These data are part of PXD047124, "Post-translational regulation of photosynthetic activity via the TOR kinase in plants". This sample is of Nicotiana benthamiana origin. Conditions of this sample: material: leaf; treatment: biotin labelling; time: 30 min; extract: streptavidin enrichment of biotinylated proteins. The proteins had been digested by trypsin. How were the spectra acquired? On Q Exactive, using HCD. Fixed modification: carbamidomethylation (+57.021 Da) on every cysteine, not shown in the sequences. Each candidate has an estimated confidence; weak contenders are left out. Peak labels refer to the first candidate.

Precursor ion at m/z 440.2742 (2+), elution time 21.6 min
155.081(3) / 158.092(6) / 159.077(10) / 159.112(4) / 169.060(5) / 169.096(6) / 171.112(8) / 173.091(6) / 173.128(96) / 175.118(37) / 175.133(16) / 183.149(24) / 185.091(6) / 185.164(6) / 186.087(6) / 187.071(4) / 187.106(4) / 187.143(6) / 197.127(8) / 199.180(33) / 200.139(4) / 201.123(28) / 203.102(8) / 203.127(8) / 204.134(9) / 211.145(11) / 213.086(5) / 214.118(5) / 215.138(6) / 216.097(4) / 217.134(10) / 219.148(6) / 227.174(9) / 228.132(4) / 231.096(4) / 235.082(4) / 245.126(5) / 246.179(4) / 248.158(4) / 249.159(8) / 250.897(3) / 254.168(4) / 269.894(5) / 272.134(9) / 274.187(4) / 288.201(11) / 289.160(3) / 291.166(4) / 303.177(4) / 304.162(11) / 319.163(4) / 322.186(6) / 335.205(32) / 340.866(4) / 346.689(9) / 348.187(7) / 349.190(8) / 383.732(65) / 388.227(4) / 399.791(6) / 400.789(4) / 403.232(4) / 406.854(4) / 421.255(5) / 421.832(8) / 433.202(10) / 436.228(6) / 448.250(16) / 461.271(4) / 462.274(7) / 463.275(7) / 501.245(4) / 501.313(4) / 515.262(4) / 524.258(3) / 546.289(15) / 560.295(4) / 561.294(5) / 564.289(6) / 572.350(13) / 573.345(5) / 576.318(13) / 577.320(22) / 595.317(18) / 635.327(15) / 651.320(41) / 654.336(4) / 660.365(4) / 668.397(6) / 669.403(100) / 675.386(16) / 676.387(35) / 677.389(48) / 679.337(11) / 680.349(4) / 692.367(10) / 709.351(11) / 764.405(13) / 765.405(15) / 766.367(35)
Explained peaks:
y1: 175.118
y2: 289.160
y3: 388.227
y4: 501.313
y5: 572.350
y6: 669.403
y6²⁺: 335.205
y7²⁺: 383.732
b2: 211.145
y1-NH3: 158.092
y2-NH3: 272.134
a2: 183.149
Best candidate: IPPAIVNR, probability 0.99
Calculated monoisotopic mass: 878.5338 Da
Matched intensity: 26%
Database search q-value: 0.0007
From protein: Protein RETICULATA-RELATED 4, chloroplastic (LOC107765191, A0A1S3XH54)
Neutral mass: 878.534 Da